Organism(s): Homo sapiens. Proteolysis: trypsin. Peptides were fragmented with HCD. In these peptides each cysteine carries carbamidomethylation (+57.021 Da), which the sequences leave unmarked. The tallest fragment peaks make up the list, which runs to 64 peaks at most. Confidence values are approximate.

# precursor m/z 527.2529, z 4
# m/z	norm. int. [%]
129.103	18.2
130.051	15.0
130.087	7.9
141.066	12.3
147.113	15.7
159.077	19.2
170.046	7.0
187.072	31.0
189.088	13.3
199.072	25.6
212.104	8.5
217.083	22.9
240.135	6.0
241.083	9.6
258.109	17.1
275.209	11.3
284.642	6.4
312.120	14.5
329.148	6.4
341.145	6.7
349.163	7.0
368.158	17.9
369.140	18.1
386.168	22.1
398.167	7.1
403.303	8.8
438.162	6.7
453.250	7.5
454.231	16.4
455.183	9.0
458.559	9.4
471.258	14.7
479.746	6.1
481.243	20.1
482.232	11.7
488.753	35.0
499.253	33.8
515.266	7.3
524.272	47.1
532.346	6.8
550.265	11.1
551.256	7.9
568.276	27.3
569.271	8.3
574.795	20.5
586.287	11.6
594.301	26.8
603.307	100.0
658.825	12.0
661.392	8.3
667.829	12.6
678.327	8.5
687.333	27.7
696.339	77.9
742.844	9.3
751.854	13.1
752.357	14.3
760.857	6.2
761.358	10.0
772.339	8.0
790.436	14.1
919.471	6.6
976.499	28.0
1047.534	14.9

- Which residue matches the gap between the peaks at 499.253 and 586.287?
  Taking the difference yields 87.034, in agreement with serine (S), residue mass 87.032.

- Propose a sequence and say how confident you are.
  * QEAGISEGQ[Deamidated]GTAGEEEEKKK (prob. 0.99)

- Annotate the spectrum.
  - 603.307: y11++
- 696.339: y13++
- 524.272: y9++
- 488.753: y8++
- 499.253: b5
- 187.072: internal-EG
- 976.499: y8
- 687.333: y13-H2O++
- 568.276: b6-H2O
- 594.301: y11-H2O++
- 199.072: internal-SE-H2O
- 217.083: internal-SE
- 386.168: b4
- 574.795: y10++
- 481.243: b5-H2O
- 159.077: internal-GT
- 129.103: y1-H2O
- 369.140: b4-NH3
- 368.158: b4-H2O
- 258.109: b2
- 147.113: y1
- 1047.534: y9
- 471.258: a5
- 312.120: b3-NH3
- 752.357: y14-H2O++ iso1
- 790.436: y6
- 189.088: internal-SE-CO
- 751.854: y14-H2O++
- 667.829: y12++
- 141.066: internal-GT-H2O
- 658.825: y12-H2O++
- 482.232: b5-NH3
- 586.287: b6
- 275.209: y2
- 761.358: y14++ iso1
- 241.083: b2-NH3
- 403.303: y3
- 661.392: y5
- 130.087: y1-NH3
- 515.266: y9-H2O++
- 532.346: y4
- 919.471: y7
- 329.148: b3
- 760.857: y14++
- 479.746: y8-H2O++